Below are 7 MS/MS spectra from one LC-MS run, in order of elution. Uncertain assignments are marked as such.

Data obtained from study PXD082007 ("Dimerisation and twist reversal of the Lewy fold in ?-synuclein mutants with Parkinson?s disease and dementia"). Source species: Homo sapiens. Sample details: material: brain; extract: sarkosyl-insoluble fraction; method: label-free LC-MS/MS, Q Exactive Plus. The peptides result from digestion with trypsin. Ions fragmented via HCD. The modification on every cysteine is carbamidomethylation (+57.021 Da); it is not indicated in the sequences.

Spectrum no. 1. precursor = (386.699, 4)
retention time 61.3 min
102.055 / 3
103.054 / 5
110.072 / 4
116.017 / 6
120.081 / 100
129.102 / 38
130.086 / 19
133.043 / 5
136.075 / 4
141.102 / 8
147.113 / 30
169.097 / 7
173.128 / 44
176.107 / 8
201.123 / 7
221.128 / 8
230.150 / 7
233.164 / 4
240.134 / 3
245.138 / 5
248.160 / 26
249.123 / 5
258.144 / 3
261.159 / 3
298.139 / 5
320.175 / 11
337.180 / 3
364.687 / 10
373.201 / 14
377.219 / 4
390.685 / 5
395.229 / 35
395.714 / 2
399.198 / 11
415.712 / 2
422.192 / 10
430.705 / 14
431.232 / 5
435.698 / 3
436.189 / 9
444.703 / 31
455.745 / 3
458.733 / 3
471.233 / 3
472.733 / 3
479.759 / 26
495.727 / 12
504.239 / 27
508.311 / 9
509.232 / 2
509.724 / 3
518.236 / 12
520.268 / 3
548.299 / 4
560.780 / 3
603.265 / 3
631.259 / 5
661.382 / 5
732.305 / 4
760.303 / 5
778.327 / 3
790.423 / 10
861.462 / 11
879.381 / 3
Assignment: KEGERQCFLFTK isolated at M+1 - 0.99
Chemical formula: C68H107N19O20S; Intensity explained: 55%; Taxon: Homo sapiens
Fragment matches: 147.11 is y1; 248.16 is y2; 395.23 is y3; 508.31 is y4; 258.14 is b2; 364.69 is b6^2; 444.70 is b7^2; 518.24 is b8^2; 129.10 is y1-H2O; 130.09 is y1-NH3; 377.22 is y3-H2O; 240.13 is b2-H2O; 298.14 is b3-NH3; 435.70 is b7-H2O^2; 436.19 is b7-NH3^2; 509.23 is b8-H2O^2; 509.72 is b8-NH3^2; 230.15 is a2; 221.13 is int(FT-CO); 233.16 is int(FL-CO); 249.12 is int(FT); 261.16 is int(FL); 471.23 is int(GERQ); 102.06 is E immonium; 120.08 is F immonium; 133.04 is C(cam) immonium

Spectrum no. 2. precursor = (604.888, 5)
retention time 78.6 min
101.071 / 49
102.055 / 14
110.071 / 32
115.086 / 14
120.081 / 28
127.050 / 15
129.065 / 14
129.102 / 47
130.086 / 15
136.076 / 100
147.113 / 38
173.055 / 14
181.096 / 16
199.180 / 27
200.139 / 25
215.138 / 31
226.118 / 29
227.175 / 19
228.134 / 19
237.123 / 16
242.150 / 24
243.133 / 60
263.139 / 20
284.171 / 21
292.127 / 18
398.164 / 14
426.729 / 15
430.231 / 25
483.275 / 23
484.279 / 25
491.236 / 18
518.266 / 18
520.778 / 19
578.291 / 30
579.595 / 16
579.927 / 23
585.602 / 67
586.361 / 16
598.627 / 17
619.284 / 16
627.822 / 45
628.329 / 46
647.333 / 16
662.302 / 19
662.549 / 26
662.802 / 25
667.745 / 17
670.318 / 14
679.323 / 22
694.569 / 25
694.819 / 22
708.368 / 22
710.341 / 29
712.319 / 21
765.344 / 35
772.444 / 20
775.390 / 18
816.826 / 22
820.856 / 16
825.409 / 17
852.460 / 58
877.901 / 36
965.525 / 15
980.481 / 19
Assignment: ILQEYQVQYTPQGDSDN(+0.98)GKENQTVHK - 0.80
Fragment matches: 147.11 is y1; 284.17 is y2; 520.78 is y9^2; 578.29 is y10^2; 679.32 is y12^2; 765.34 is y14^2; 877.90 is y16^2; 585.60 is y16^3; 619.28 is y17^3; 227.18 is b2; 484.28 is b4; 647.33 is b5; 775.39 is b6; 129.10 is y1-H2O; 130.09 is y1-NH3; 670.32 is y12-H2O^2; 820.86 is y15-NH3^2; 199.18 is a2; 398.16 is int(PQGD); 101.07 is Q immonium; 102.06 is E immonium; 110.07 is H immonium; 136.08 is Y immonium

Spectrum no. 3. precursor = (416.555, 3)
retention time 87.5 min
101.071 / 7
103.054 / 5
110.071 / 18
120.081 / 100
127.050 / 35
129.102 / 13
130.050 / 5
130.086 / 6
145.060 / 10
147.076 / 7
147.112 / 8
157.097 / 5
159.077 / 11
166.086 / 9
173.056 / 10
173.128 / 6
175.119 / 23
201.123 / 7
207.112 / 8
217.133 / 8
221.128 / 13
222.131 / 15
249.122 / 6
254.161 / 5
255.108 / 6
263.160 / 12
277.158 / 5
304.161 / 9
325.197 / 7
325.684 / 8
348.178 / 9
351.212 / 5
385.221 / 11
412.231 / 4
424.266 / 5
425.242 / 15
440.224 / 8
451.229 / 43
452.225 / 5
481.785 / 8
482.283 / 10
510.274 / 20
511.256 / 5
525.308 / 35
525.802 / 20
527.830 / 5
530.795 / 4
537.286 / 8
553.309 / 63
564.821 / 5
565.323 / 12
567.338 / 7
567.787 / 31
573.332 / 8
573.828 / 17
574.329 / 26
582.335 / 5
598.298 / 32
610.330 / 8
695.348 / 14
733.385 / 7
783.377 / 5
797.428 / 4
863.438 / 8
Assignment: IDRPAPFFER - 0.99
Chemical formula: C58H86N16O15; Intensity explained: 47%; Taxon: Homo sapiens
Fragment matches: 175.12 is y1; 304.16 is y2; 451.23 is y3; 598.30 is y4; 695.35 is y5; 348.18 is y5^2; 863.44 is y7; 510.27 is y8^2; 567.79 is y9^2; 385.22 is b3; 553.31 is b5; 277.16 is b5^2; 325.68 is b6^2; 797.43 is b7; 201.12 is a2; 254.16 is int(RP); 325.20 is int(RPA); 440.22 is int(DRPA); 120.08 is F immonium

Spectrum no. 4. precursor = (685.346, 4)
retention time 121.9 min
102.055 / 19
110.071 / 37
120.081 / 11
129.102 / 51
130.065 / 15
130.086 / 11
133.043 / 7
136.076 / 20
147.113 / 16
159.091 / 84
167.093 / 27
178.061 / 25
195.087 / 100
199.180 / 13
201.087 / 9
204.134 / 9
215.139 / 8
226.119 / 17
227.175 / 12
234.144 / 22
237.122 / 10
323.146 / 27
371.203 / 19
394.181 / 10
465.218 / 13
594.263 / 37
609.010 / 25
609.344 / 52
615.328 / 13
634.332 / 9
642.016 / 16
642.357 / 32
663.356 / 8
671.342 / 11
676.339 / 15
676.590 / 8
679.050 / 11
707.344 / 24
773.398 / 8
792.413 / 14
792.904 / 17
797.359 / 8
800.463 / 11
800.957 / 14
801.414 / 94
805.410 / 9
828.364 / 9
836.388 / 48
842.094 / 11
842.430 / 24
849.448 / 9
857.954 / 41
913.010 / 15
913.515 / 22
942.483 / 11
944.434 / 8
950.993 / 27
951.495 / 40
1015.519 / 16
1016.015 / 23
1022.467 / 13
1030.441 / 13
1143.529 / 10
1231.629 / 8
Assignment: GHQAAEIEWLGFRKPSQADMLHSK isolated at M+2 - 0.99
Chemical formula: C121H186N36O35S; Intensity explained: 66%; Taxon: Homo sapiens
Fragment matches: 147.11 is y1; 234.14 is y2; 371.20 is y3; 615.33 is y5; 801.41 is y14^2; 857.95 is y15^2; 950.99 is y16^2; 634.33 is y16^3; 1015.52 is y17^2; 805.41 is y21^3; 195.09 is b2; 323.15 is b3; 394.18 is b4; 465.22 is b5; 594.26 is b6; 707.34 is b7; 836.39 is b8; 1022.47 is b9; 129.10 is y1-H2O; 130.09 is y1-NH3; 792.41 is y14-H2O^2; 792.90 is y14-NH3^2; 849.45 is y15-NH3^2; 942.48 is y16-NH3^2; 167.09 is a2; 201.09 is int(AE); 102.06 is E immonium; 110.07 is H immonium; 120.08 is F immonium; 159.09 is W immonium; 951.50 is y16^2 M+1; 1016.02 is y17^2 M+1

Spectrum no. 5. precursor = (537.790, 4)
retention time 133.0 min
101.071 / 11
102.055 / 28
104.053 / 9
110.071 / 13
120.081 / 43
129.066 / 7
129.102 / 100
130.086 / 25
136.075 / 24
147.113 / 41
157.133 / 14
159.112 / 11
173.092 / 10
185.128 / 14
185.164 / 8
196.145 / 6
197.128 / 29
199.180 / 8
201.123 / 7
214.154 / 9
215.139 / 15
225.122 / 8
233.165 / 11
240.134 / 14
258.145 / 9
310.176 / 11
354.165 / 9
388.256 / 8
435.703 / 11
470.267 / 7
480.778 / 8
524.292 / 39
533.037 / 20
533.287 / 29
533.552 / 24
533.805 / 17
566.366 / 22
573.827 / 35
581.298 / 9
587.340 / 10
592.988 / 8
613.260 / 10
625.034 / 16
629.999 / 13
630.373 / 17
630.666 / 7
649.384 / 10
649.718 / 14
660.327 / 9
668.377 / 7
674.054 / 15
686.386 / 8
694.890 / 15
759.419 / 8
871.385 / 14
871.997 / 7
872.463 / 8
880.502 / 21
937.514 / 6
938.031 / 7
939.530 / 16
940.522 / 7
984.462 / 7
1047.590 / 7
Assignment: QLEMEKEIVSSTRLDLQK isolated at M+1 - 0.90
Chemical formula: C91H159N25O32S; Intensity explained: 48%; Taxon: Homo sapiens
Fragment matches: 147.11 is y1; 388.26 is y3; 480.78 is y8^2; 524.29 is y9^2; 573.83 is y10^2; 630.37 is y11^2; 694.89 is y12^2; 592.99 is y15^3; 129.10 is y1-H2O; 130.09 is y1-NH3; 258.15 is y2-NH3; 225.12 is b2-NH3; 354.17 is b3-NH3; 613.26 is b5-H2O; 871.39 is b7-NH3; 435.70 is b7-H2O^2; 984.46 is b8-NH3; 101.07 is a1; 214.15 is a2; 533.04 is prec-H2O^4; 533.29 is prec-NH3^4; 102.06 is E immonium; 104.05 is M immonium

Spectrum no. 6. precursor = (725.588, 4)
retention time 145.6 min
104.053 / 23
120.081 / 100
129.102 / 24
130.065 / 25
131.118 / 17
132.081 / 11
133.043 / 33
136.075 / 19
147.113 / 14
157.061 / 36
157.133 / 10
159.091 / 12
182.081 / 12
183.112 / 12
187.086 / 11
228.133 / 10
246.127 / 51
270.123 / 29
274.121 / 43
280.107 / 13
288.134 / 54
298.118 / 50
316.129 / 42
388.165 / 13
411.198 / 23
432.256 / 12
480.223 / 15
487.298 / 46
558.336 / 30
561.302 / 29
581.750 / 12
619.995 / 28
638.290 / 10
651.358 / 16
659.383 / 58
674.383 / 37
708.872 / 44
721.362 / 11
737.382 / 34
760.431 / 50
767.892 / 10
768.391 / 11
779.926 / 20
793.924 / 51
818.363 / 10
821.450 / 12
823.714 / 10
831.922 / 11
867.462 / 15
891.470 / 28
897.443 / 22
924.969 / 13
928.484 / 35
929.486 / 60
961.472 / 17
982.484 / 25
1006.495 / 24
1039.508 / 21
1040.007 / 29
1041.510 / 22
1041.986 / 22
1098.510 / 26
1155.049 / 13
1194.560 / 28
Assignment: EWLCLNCQMQRALGMDMTTAPRSK isolated at M+2 - 0.99
Chemical formula: C119H197N37O37S5; Intensity explained: 41%; Taxon: Homo sapiens
Fragment matches: 147.11 is y1; 487.30 is y4; 558.34 is y5; 659.38 is y6; 760.43 is y7; 891.47 is y8; 1006.50 is y9; 1194.56 is y11; 767.89 is y14^2; 831.92 is y15^2; 897.44 is y16^2; 961.47 is y17^2; 1098.51 is y19^2; 1155.05 is y20^2; 823.71 is y21^3; 316.13 is b2; 129.10 is y1-H2O; 298.12 is b2-H2O; 411.20 is b3-H2O; 288.13 is a2; 388.17 is int(CLN); 104.05 is M immonium; 133.04 is C(cam) immonium; 159.09 is W immonium; 768.39 is y14^2 M+1

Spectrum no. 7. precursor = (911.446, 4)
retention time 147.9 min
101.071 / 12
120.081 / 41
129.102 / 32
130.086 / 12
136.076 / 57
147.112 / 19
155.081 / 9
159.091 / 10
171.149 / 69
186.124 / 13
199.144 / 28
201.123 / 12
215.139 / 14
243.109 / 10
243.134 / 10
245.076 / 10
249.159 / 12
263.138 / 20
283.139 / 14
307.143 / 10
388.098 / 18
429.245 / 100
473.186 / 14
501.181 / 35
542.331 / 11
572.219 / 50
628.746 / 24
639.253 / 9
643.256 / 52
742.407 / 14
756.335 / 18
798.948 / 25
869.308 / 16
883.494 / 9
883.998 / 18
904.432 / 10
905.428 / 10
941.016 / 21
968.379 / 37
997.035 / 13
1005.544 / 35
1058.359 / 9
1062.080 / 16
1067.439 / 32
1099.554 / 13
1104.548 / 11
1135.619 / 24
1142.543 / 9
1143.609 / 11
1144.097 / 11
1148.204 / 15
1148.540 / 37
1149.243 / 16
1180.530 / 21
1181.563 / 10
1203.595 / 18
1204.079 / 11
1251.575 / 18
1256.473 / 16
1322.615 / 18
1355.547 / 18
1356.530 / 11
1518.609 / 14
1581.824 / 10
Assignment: VVNDDCTHEADVYIENGIIQQVGRELMIPGGAK isolated at M+2 - 0.90
Chemical formula: C155H250N44O53S2; Intensity explained: 53%; Taxon: Homo sapiens
Fragment matches: 147.11 is y1; 429.25 is y5; 542.33 is y6; 742.41 is y14^2; 798.95 is y15^2; 884.00 is y17^2; 941.02 is y18^2; 1005.54 is y19^2; 1062.08 is y20^2; 1143.61 is y21^2; 1148.20 is y31^3; 199.14 is b2; 1256.47 is b11; 628.75 is b11^2; 1355.55 is b12; 1518.61 is b13; 129.10 is y1-H2O; 130.09 is y1-NH3; 201.12 is y2-NH3; 997.04 is y19-NH3^2; 171.15 is a2; 155.08 is int(PG); 215.14 is int(IE-CO); 243.13 is int(IE); 263.14 is int(VY); 283.14 is int(PGGA); 101.07 is Q immonium; 136.08 is Y immonium; 1148.54 is y31^3 M+1